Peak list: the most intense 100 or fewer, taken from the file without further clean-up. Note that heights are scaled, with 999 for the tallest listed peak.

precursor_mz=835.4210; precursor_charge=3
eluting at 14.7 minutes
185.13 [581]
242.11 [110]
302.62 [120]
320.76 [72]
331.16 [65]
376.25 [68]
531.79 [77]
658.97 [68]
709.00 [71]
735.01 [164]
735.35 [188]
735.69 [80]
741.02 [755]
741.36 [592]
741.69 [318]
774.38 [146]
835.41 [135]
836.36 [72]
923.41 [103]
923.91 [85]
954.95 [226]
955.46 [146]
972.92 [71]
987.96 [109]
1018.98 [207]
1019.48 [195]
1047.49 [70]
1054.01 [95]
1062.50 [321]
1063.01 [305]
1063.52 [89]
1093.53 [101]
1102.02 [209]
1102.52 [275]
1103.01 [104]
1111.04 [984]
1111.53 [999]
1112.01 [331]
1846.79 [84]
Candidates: {"AIVPSGASTGQHEAHELRDGDKTK": 0.90}
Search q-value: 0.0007
Protein's organism: Aspergillus brasiliensis
Fragment annotation: 185.13 b2+; 242.11 internal PSG; 376.25 y3+; 741.02 y21+++; 741.36 y21+++ isotope; 741.69 y21+++ 2nd isotope; 954.95 y17++; 955.46 y17++ isotope; 1018.98 y19++; 1019.48 y19++ isotope; 1054.01 y20-NH3++; 1062.50 y20++; 1063.01 y20++ isotope; 1063.52 y20++ 2nd isotope; 1102.02 y21-H2O++; 1102.52 y21-H2O++ isotope; 1103.01 y21-H2O++ 2nd isotope; 1111.04 y21++

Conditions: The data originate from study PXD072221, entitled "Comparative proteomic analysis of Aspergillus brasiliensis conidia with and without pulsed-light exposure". Species of origin: Aspergillus brasiliensis CBS 101740. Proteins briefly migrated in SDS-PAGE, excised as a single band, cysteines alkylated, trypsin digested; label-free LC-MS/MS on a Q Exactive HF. The sample: strain: CBS 101740; material: conidia; treatment: pulsed light; dose: 1.24 J/cm2. Protease: trypsin. Which instrument? Q Exactive HF.